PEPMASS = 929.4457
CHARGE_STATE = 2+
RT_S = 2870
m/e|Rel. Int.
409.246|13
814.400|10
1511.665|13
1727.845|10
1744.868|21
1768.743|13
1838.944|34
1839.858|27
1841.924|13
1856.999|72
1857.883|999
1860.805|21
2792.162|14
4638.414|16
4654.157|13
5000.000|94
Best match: RYELC[Carbamidomethyl]ITNGSMEGLSK
Certainty: low, 60%
Also possible: n/a
Observed mass: 1856.877 Da
Matched peaks: b13 (1511.67); p (1857.88)

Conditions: Material from Adineta vaga was analysed. Experimental condition: material: whole animal soluble protein extract. Proteins were proteolysed with trypsin. Tandem mass spectra were obtained on timsTOF Pro.